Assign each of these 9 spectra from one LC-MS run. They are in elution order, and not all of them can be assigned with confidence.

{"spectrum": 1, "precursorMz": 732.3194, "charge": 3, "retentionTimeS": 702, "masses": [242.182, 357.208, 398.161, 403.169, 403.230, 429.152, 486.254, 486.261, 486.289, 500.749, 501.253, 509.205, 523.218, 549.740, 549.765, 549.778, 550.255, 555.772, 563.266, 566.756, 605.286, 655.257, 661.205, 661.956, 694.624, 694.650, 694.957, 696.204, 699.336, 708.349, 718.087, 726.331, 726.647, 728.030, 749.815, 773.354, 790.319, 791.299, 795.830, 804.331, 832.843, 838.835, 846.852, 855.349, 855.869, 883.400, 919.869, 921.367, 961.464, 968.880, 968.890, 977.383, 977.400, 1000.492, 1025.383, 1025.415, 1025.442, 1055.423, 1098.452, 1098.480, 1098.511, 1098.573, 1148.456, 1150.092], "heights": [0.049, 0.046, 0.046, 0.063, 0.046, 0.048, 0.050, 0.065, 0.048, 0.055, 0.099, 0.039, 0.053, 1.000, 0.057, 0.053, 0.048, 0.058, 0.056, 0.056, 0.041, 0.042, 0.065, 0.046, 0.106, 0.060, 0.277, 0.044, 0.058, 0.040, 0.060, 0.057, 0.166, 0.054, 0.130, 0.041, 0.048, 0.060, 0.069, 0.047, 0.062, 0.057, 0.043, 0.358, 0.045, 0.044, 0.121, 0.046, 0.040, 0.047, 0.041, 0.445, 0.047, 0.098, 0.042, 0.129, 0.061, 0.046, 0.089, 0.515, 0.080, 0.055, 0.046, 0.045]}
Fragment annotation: y3 +QQK 403.23; y8 1055.42; y14^2+ 855.35; y15^2+ +E 919.87; y16^2+ +D 977.38; y17^3+ +K 694.62; b2 +IK 242.18; b3 +D 357.21; b4 +E 486.25; b8 883.40; b13^2+ 804.33; b14^2+ +G 832.84; y6-17 708.35; y14-17^2+ 846.85; y16-17^2+ 968.88; p-17^3+ 726.65
Proposed peptides:
1. IKDEPDNAQEY(+79.97)SHGQQQK, probability 90%
Precursor neutral mass: 2193.936 Da

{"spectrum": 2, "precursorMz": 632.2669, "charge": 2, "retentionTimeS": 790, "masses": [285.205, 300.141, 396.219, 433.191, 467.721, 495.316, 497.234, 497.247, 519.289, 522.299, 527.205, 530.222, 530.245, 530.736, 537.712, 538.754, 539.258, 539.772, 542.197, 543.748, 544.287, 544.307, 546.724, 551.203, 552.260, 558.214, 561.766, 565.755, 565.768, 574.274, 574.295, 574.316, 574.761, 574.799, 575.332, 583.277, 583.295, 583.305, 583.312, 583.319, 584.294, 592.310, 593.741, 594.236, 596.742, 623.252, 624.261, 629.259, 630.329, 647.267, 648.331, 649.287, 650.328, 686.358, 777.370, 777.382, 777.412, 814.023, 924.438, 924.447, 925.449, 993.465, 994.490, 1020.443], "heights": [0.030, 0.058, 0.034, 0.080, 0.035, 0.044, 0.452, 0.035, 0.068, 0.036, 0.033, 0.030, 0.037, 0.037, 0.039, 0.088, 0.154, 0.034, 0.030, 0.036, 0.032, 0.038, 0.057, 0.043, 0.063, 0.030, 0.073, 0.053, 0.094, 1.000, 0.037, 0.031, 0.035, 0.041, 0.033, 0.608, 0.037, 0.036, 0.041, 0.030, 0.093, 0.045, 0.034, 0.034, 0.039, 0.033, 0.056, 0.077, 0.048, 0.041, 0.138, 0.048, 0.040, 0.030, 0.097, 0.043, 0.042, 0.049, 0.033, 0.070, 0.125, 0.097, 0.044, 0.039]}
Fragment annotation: y4 519.29; y5 +E 648.33; y6 +E 777.37; y7 +F 924.44; y9^2+ +TS(+79.97) 596.74; y2-18 285.21; y5-18 630.33; y8-98 993.47; y8-98^2+ 497.23; y8-17^2+ 537.71; b6-98 647.27; p-98^2+ 583.28; p-18^2+ 623.25
Proposed peptides:
1. ATS(+79.97)FEESERK, probability 95%
Precursor neutral mass: 1262.519 Da

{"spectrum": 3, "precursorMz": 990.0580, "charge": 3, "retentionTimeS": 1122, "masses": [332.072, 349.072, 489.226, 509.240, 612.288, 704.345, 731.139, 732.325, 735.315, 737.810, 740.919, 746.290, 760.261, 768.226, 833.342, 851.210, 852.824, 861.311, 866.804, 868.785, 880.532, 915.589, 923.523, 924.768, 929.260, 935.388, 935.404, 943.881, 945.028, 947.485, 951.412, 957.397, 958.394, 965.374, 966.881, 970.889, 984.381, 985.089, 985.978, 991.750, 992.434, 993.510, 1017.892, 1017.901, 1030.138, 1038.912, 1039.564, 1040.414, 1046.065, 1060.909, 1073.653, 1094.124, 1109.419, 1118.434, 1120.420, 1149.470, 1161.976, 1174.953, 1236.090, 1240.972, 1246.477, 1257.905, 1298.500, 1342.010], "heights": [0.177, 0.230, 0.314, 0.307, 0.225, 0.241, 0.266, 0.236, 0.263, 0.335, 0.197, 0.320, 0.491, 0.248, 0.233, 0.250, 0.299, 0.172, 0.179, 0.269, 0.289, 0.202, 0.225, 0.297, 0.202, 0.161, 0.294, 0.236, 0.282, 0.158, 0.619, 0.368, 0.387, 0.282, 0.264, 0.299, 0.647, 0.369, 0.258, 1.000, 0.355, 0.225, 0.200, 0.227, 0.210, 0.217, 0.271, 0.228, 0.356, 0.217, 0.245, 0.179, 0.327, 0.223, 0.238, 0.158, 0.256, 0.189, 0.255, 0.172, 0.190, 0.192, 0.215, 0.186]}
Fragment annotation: y8 935.39; y14^2+ 852.82; y16^2+ +LD 966.88; y18^2+ +GS 1038.91; b5 489.23; b7 +NE 732.33; b11 1149.47; b17^2+ 943.88; b19^2+ +M(+15.99)S 1060.91; y20-17^2+ 1174.95; b12-18 1246.48; b20-17^2+ 1109.42; p-98^3+ 957.40; p-17^3+ 984.38
Proposed peptides:
1. SSLSNNEC(+57.02)GSLDKTS(+79.97)PEM(+15.99)SNSNNDER, probability 60%
2. SSLSNNEC(+57.02)GSLDKT(+79.97)SPEM(+15.99)SNSNNDER, probability 15%
3. SSLSNNEC(+57.02)GSLDKTSPEM(+15.99)SNS(+79.97)NNDER, probability 5%
4. SSLSNNEC(+57.02)GSLDKTSPEM(+15.99)S(+79.97)NSNNDER, probability 5%
Precursor neutral mass: 2967.152 Da

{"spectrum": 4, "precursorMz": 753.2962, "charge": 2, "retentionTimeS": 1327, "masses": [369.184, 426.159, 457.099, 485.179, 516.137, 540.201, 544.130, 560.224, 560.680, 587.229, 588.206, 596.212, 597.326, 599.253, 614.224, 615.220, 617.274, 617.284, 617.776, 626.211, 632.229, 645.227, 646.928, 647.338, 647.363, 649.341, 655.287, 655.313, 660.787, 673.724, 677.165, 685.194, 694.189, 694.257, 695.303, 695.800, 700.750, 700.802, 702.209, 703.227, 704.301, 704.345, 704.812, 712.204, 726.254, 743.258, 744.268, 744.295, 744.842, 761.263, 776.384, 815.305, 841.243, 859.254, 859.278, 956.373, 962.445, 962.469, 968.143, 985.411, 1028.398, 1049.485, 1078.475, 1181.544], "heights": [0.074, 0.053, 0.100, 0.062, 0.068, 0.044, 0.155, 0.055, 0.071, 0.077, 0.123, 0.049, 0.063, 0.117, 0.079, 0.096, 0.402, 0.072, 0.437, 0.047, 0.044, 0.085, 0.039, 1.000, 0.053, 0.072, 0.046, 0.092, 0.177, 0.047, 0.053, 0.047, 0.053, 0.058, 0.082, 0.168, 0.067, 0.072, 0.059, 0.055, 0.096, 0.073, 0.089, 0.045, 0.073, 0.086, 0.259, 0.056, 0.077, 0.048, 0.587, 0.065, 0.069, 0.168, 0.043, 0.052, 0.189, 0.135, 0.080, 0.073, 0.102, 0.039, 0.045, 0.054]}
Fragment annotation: y7 647.34; y8 +E 776.38; y9 +W 962.47; y10 +S 1049.49; b4 457.10; b5 +S 544.13; b7 +WE 859.25; y12-98^2+ 617.27; y13-98^2+ 660.79; b6-98 632.23; b6-18 712.20; b7-18 841.24; a5 516.14; p-98^2+ 704.30; p-18^2+ 744.30; y12-98^2+ M+1 617.78
Proposed peptides:
1. SSS(+79.97)DSWEPTSAGSK, probability 75%
2. SS(+79.97)SDSWEPTSAGSK, probability 5%
3. SSSDS(+79.97)WEPTSAGSK, probability 5%
Precursor neutral mass: 1504.578 Da

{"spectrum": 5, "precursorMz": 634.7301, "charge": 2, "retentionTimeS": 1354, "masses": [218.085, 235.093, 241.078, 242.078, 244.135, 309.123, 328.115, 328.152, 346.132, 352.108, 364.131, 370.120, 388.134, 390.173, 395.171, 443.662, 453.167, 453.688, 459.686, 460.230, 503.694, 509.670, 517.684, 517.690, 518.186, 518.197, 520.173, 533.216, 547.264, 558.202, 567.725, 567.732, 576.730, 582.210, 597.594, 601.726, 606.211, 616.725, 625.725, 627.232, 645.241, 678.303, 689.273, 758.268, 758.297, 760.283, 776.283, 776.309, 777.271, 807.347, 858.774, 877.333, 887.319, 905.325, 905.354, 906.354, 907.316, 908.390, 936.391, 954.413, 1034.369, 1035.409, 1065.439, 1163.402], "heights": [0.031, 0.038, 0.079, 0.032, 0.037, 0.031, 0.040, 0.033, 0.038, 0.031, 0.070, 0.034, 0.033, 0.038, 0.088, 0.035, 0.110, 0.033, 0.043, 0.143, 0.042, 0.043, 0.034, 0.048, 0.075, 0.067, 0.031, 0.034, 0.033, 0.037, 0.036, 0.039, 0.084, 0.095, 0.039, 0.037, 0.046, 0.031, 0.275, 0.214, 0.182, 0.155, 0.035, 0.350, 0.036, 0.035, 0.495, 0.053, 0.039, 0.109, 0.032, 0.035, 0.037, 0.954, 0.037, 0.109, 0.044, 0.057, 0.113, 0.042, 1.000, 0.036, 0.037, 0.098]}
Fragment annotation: y2 +ES 235.09; b4 558.20; b5 +S 645.24; b6 +M 776.28; b7 +E 905.33; b7^2+ 453.17; b8 +E 1034.37; b8^2+ 517.68; b9 +E 1163.40; b9^2+ 582.21; y5-18 606.21; b4-98 460.23; b5-98 547.26; b5-18 627.23; b6-98 678.30; b6-18 758.27; b7-98 807.35; b7-18 887.32; b8-98 936.39; b9-98 1065.44; b9-98^2+ 533.22; a7 877.33; p-18^2+ 625.73; int. EEE 388.13
Proposed peptides:
1. RS(+79.97)SFSMEEES, probability 50%
2. RSS(+79.97)FSMEEES, probability 45%
Precursor neutral mass: 1267.446 Da

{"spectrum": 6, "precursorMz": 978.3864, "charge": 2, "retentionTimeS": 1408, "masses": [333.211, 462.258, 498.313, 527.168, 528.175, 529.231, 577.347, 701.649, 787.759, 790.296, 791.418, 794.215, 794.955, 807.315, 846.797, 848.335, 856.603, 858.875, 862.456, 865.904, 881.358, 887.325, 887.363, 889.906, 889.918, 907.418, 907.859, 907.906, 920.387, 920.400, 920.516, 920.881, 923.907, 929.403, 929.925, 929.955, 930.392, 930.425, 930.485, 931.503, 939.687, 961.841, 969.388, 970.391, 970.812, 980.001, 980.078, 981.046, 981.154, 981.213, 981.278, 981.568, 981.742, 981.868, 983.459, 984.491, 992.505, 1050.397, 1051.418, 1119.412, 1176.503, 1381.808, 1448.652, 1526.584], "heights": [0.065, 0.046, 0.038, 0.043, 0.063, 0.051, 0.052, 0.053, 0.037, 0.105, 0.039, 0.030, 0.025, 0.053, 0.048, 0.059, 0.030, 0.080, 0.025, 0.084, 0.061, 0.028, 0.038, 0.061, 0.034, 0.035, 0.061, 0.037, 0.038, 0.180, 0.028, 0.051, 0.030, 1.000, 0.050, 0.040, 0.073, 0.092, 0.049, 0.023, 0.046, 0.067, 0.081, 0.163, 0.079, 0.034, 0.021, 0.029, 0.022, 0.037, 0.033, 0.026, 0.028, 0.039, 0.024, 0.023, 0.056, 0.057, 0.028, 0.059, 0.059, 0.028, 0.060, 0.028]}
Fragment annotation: y3 +SVK 333.21; y4 +E 462.26; y7 +SEI 791.42; y8 +A 862.46; b6 794.22; b15-18^2+ 846.80; p-98^2+ 929.40; p-18^2+ 969.39
Proposed peptides:
1. RSS(+79.97)DTS(+79.97)GNEASEIESVK, probability 30%
2. RS(+79.97)SDTS(+79.97)GNEASEIESVK, probability 25%
3. RSSDT(+79.97)S(+79.97)GNEASEIESVK, probability 20%
Precursor neutral mass: 1954.758 Da

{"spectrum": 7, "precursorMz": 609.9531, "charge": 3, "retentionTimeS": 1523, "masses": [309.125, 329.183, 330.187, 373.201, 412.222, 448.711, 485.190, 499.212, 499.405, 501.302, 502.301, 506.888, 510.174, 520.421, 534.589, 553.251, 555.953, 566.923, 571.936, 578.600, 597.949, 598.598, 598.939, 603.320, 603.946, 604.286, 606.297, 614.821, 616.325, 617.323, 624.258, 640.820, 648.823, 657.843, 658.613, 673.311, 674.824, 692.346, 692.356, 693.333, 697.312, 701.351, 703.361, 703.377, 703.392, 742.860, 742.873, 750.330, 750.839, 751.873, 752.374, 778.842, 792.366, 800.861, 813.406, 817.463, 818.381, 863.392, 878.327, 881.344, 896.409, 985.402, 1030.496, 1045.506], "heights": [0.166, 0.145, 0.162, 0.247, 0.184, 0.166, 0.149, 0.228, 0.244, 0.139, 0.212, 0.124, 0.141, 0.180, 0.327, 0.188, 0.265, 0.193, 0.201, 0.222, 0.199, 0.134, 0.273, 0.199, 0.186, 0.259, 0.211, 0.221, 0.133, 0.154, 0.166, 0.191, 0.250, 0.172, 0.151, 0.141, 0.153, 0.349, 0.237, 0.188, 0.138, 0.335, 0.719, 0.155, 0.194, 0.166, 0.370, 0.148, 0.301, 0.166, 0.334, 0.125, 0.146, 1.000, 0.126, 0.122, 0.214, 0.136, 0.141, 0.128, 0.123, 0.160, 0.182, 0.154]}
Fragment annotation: y4 501.30; y5 +D 616.33; y6 +S 703.36; y9 +NDI 1045.51; y13^2+ 750.33; y14^2+ +T 800.86; y15^3+ +L 571.94; b3 +NLT 329.18; y12-98^2+ 657.84; y13-98^2+ 701.35; y14-98^2+ 751.87; b15-98^2+ 792.37; p-18^3+ 603.95; p-17^3+ 604.29
Proposed peptides:
1. NLTSSS(+79.97)LNDISDKPEK, probability 35%
2. NLTSS(+79.97)SLNDISDKPEK, probability 35%
3. NLTS(+79.97)SSLNDISDKPEK, probability 25%
Precursor neutral mass: 1826.837 Da

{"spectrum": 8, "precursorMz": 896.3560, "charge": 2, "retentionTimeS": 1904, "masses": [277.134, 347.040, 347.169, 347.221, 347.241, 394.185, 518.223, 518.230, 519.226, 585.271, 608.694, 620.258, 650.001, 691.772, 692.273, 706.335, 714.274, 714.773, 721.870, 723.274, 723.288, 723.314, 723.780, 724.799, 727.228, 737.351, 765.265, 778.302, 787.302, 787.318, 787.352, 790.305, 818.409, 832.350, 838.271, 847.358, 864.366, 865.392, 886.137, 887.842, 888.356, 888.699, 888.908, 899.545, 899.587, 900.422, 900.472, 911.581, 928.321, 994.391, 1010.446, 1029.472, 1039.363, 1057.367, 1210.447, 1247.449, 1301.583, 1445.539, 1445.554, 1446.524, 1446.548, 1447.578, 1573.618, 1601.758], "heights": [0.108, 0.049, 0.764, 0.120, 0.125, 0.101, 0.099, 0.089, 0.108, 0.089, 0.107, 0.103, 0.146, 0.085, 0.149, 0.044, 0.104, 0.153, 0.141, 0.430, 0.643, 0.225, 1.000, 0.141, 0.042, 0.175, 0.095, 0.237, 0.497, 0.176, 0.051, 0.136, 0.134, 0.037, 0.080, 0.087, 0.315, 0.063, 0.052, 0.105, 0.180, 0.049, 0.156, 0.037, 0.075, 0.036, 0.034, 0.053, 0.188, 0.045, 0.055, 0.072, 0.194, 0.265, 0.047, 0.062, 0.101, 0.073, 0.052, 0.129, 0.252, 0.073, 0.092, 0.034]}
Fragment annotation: y5 765.27; y6 +Y 928.32; y7 +E 1057.37; y11 1445.54; y11^2+ 723.27; y12^2+ +Q 787.30; b3 +FAQ 347.17; y7-18 1039.36; y11-18^2+ 714.27; y12-18^2+ 778.30; p-98^2+ 847.36; p-17^2+ 887.84; int. PGSFE 518.22; y11-18^2+ M+1 714.77
Proposed peptides:
1. FAQPGSFEYEY(+79.97)AM(+15.99)R, probability 85%
2. FAQPGSFEY(+79.97)EYAM(+15.99)R, probability 5%
Precursor neutral mass: 1790.697 Da

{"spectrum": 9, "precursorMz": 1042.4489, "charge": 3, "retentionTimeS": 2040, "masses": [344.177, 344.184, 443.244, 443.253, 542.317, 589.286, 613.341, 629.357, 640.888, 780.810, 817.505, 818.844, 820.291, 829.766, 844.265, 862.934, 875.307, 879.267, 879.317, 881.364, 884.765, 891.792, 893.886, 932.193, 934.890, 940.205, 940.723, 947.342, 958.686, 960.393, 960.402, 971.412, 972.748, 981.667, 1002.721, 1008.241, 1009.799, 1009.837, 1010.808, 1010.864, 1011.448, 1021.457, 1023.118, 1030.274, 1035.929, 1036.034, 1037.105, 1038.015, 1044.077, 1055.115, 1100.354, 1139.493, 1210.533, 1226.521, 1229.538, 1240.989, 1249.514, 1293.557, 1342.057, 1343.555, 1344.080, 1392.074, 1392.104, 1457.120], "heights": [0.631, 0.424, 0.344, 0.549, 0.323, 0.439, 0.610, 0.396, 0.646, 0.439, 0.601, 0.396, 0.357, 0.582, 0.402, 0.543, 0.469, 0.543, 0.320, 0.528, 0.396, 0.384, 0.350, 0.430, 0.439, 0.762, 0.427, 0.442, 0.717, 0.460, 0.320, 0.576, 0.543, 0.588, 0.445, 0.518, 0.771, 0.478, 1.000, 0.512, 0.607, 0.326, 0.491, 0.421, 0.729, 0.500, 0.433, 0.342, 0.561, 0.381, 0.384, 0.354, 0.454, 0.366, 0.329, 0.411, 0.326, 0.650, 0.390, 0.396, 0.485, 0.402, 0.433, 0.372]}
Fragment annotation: y5 589.29; y24^2+ 1342.06; b3 +TLE 344.18; b4 +V 443.25; b5 +V 542.32; b6 +S 629.36; p-98^3+ 1009.80
Proposed peptides:
1. TLEVVSPSQSVTGSAGHTPYY(+79.97)QS(+79.97)PTDEK, probability 15%
2. TLEVVSPSQSVTGSAGHTPY(+79.97)YQS(+79.97)PTDEK, probability 10%
3. TLEVVSPSQSVTGSAGHTPY(+79.97)Y(+79.97)QSPTDEK, probability 5%
4. TLEVVSPSQSVTGSAGHT(+79.97)PYYQS(+79.97)PTDEK, probability 5%
Precursor neutral mass: 3124.325 Da

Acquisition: The biological material was derived from Homo sapiens. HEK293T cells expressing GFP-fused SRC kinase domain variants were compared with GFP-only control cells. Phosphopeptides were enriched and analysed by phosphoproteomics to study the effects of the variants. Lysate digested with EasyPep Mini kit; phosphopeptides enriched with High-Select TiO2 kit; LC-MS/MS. Recorded for this sample: strain: HEK293T; material: cell lysate; extract: TiO2 phosphopeptide enrichment. Digestion was done with trypsin.